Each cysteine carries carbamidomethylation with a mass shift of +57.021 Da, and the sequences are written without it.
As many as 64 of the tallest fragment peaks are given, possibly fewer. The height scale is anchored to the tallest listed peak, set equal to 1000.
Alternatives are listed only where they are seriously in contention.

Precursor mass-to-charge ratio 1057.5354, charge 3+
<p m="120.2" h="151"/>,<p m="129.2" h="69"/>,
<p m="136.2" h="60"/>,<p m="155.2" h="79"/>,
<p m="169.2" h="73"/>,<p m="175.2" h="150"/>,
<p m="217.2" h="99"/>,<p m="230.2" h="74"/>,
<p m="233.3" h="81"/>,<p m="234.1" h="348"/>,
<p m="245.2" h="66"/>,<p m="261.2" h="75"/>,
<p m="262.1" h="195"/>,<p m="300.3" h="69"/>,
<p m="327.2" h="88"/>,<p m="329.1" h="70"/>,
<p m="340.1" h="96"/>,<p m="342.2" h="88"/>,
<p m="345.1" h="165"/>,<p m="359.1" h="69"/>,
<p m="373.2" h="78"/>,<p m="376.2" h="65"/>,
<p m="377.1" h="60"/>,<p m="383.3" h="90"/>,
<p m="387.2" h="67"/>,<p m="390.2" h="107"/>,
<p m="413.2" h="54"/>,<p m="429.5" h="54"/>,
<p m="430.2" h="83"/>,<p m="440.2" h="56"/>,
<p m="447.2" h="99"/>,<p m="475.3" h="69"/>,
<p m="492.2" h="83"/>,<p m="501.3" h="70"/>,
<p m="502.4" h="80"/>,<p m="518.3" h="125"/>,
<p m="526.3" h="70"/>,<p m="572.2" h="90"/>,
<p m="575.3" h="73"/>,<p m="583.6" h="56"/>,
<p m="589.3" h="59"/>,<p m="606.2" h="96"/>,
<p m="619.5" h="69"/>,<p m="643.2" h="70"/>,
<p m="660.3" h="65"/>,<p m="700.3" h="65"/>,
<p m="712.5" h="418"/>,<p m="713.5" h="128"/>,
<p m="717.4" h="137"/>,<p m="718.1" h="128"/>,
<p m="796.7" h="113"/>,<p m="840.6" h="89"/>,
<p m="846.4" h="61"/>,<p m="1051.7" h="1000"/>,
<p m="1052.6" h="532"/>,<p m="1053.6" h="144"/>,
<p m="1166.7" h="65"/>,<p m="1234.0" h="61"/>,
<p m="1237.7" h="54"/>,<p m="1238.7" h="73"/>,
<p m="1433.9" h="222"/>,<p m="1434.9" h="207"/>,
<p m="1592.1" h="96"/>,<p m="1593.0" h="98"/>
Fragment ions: {"y1": 175.2, "y3": 373.2, "y4": 502.4, "y6": 712.5, "y7": 840.6, "y9": 1051.7, "y10": 1166.7, "y11": 1237.7, "y11(2+)": 619.5, "y13": 1433.9, "y15": 1592.1, "y15(2+)": 796.7, "b2": 262.1, "b3": 376.2, "b5": 606.2, "b8(2+)": 430.2, "b2-17": 245.2, "b3-17": 359.1, "b5-17": 589.3, "a2": 234.1, "F immonium": 120.2, "Y immonium": 136.2, "y6 isotope": 713.5, "y9 isotope": 1052.6, "y13 isotope": 1434.9, "y15 isotope": 1593.0}
Candidate sequences:
1) NFNDDVGPYEQSLVGTPVADPNKPLEVVR with an M+1 precursor: 0.85
Formula: C140H217N37O47; Intensity explained: 59%; Protein: Hydrogenase-2 large chain (hybC, P0ACE1); Organism: Escherichia coli

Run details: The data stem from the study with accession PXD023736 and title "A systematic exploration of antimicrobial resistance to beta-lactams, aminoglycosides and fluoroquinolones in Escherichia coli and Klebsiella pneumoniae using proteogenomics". The sample was prepared from Escherichia coli. The sample: material: cell pellet; medium: Mueller-Hinton II broth; time: overnight culture. The peptides result from digestion with trypsin. MS/MS on Orbitrap Fusion Lumos, fragmentation by HCD. Fragments were measured at unit resolution, so match them within 0.5 m/z.